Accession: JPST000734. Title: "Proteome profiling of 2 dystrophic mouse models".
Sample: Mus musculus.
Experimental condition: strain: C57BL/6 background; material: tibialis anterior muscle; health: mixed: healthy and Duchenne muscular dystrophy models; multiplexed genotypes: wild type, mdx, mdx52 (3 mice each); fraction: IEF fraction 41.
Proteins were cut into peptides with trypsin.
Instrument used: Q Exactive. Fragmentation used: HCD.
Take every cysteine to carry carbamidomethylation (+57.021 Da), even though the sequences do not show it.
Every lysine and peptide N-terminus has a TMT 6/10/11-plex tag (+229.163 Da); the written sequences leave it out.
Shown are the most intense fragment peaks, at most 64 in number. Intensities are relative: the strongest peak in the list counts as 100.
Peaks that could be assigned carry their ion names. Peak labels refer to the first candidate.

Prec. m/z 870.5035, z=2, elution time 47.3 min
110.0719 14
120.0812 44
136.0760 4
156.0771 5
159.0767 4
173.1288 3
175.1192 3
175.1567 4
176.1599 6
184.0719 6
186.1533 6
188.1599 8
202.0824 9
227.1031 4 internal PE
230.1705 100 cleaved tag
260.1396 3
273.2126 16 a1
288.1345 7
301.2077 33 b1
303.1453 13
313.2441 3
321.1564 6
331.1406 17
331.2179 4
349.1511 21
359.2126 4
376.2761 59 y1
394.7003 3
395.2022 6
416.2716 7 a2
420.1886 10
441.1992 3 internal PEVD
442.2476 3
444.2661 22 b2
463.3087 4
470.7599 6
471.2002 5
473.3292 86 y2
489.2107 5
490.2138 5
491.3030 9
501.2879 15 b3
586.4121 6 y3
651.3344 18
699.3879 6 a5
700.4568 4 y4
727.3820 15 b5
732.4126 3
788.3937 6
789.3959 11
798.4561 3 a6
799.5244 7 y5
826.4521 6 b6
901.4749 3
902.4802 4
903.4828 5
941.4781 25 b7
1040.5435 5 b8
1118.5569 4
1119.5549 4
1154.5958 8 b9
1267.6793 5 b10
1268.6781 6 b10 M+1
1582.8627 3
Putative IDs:
- AE[Methyl]GPEVDVNLPK, 90%
Modified residues: methylation on E2; Calculated monoisotopic mass: 1738.9871 Da; Mass error: +3.1 ppm; Share of listed intensity explained: 58%; Bond coverage: 10 of 11; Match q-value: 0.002; Protein: AHNAK nucleoprotein (Ahnak, E9Q616); Taxon: Mus musculus; Order not shown by the fragments: P4-E5